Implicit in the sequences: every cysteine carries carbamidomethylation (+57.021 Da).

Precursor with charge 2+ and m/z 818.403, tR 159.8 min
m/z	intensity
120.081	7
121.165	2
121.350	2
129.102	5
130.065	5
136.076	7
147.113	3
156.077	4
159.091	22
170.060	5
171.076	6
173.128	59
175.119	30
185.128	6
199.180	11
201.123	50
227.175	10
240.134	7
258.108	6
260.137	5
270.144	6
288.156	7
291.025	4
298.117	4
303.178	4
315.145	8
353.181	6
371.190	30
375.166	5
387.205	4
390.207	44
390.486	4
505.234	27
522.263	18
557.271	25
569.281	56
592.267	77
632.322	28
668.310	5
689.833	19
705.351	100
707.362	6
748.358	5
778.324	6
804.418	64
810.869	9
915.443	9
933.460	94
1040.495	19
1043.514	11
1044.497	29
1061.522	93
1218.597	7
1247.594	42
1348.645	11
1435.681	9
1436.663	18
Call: SLSTWQEVLSDSQR
Conf.: 99%
Elemental formula: C69H110N20O26
Monoisotopic mass: 1634.7900 Da
Protein match: Nuclear factor related to kappa-B-binding protein (NFRKB, Q6P4R8)
Species: Homo sapiens
Stretches of unproven order: S1-L2
Ion assignments:
120.081	7	none
121.165	2	none
121.350	2	none
129.102	5	none
130.065	5	none
136.076	7	none
147.113	3	none
156.077	4	none
159.091	22	imm W
170.060	5	none
171.076	6	none
173.128	59	a2
175.119	30	y1
185.128	6	none
199.180	11	none
201.123	50	b2
227.175	10	none
240.134	7	none
258.108	6	internal QE
260.137	5	none
270.144	6	b3-H2O
288.156	7	b3
291.025	4	none
298.117	4	none
303.178	4	y2
315.145	8	internal WQ
353.181	6	none
371.190	30	b4-H2O
375.166	5	internal STW
387.205	4	none
390.207	44	y3
390.486	4	none
505.234	27	y4
522.263	18	y9-H2O++
557.271	25	b5-H2O
569.281	56	none
592.267	77	y5
632.322	28	none
668.310	5	none
689.833	19	none
705.351	100	y6
707.362	6	none
748.358	5	none
778.324	6	none
804.418	64	y7
810.869	9	none
915.443	9	y8-H2O
933.460	94	y8
1040.495	19	none
1043.514	11	y9-H2O
1044.497	29	y9-NH3
1061.522	93	y9
1218.597	7	none
1247.594	42	y10
1348.645	11	y11
1435.681	9	y12
1436.663	18	none

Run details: The origin of the sample is Homo sapiens. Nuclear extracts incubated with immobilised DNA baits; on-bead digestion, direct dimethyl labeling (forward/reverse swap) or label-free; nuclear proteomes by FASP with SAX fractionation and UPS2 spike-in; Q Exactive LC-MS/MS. Sample conditions: material: peripheral blood mononuclear cell nuclear extract; treatment: none (nuclear proteome); extract: nuclear extract, FASP digest; method: label-free, SAX fractionation; fraction: SAX pH 5. Fragmentation used: HCD.